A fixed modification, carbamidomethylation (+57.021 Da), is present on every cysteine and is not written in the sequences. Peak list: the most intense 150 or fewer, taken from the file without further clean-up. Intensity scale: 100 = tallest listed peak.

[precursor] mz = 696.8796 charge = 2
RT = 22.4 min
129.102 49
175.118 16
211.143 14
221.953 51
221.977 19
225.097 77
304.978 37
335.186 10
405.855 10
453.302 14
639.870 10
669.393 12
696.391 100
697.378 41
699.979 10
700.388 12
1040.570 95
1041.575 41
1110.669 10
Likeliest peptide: HSKPGSVPIVSER, probability 90%
Theoretical neutral mass: 1391.7521 Da | Explained intensity: 42% | Observed mass: 1391.745 Da | Order not fixed by the main ion series: H1-S2, P4-V7, P8-E12
Peak identities: 175.118: y1 | 211.143: internal-PI | 225.097: b2 | 335.186: b3-H2O | 700.388: y6 | 1040.570: y10 | 1041.575: y10 iso1

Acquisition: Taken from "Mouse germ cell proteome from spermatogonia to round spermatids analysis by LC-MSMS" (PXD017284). The sample was taken from Mus musculus. Peptides were generated by digestion with trypsin. The instrument was Q Exactive HF, and the fragmentation method was HCD.